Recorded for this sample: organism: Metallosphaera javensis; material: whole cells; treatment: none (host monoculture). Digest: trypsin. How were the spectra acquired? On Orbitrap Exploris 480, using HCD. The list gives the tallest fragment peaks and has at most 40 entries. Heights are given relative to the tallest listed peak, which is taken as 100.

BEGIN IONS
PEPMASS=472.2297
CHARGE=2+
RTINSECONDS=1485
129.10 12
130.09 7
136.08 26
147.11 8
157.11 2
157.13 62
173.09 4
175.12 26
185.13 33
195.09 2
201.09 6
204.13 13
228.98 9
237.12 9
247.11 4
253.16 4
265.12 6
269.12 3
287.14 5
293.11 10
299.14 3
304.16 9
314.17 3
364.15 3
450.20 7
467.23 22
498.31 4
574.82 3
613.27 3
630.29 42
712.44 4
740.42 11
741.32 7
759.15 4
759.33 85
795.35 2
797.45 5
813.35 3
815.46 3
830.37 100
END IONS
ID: IAEYYER
Probability: 0.50
Other contenders: LAEYYER (prob. 0.50)
Observed mass: 942.445 Da
Assignments (top candidate): {"136.08": "imm(Y)", "157.11": "y1-H2O+", "157.13": "a2+", "173.09": "internal AE-CO", "175.12": "y1+", "185.13": "b2+", "201.09": "internal AE", "265.12": "internal EY-CO", "287.14": "y2-NH3+", "293.11": "internal EY", "304.16": "y2+", "314.17": "b3+", "364.15": "internal AEY", "450.20": "y3-NH3+", "467.23": "y3+", "613.27": "y4-NH3+", "630.29": "y4+", "741.32": "y5-H2O+", "759.33": "y5+", "830.37": "y6+"}